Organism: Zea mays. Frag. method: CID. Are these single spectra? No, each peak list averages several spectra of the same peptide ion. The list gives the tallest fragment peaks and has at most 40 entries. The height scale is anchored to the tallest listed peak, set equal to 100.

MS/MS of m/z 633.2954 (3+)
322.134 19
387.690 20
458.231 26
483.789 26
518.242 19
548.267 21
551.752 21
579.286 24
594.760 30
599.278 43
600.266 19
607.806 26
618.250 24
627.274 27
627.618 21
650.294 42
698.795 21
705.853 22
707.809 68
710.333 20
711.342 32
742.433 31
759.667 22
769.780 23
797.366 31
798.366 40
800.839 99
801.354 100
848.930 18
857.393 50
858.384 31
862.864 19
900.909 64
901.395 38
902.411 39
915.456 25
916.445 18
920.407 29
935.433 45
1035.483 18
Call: PSIWDTYTHSGYSIDR, probability 99%
PTMs: none
Elemental formula: C85H120N22O28
Monoisotopic mass: 1896.8642 Da
Bonds covered: 8 of 15
Assigned peaks:
710.33  y6
797.37  y7
1035.48  y9
518.24  y9^2
650.29  y11^2
707.81  y12^2
800.84  y13^2
857.39  y14^2
900.91  y15^2
599.28  b5
594.76  b10^2
916.45  y8-18
698.80  y12-18^2
627.27  precursor-18^3
627.62  precursor-17^3
801.35  y13^2 isotope